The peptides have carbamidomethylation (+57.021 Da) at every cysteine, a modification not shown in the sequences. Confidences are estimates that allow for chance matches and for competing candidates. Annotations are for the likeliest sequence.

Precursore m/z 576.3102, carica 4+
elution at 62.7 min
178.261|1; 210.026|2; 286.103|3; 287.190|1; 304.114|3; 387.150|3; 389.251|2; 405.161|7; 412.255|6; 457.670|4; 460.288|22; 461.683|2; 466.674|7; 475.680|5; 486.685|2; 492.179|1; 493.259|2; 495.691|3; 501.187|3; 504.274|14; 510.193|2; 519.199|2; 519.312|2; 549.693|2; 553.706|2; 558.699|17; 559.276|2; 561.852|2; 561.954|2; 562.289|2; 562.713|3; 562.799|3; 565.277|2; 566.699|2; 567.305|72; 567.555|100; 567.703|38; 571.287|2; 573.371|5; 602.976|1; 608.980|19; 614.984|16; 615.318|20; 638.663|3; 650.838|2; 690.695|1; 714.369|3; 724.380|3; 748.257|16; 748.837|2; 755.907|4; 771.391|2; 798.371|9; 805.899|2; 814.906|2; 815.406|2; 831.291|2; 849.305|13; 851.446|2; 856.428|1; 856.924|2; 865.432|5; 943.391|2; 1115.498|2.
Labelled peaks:
  389.251 y3 +RTL
  460.288 y4 +A
  573.371 y5 +I
  287.190 y5++
  650.838 b11++
  771.391 b14++ +PSG
  814.906 b15++ +S
  865.432 b16++ +T
  614.984 b17+++ +I
  638.663 b18+++ +A
  690.695 b19+++ +R
  724.380 b20+++ +T
  805.899 b15-H2O++
  856.428 b16-H2O++
  856.924 b16-NH3++
  615.318 b17+++ iso1
  815.406 b15++ iso1
Interpretation: KDNCDSVIRVIPSGSTIARTL 90%
Calculated monoisotopic mass: 2301.2111 Da | Intensity explained: 19% | Bonds covered: 8 of 20 | Precursor neutral mass: 2301.212 Da | Cleavage: one end was not made by the enzyme

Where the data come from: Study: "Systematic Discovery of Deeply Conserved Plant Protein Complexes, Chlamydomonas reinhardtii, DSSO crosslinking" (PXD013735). The sample was prepared from Chlamydomonas reinhardtii. Conditions of this sample: run type: fraction series; strain: UTEX 90; material: whole-cell native extract; treatment: DSSO crosslinking (0.5 mM, 1 hour); extract: size exclusion chromatography fraction of native extract; fraction: SEC fraction 15. Proteolysis: chymotrypsin. For these measurements the instrument was Orbitrap Fusion Lumos and fragmentation was done by CID.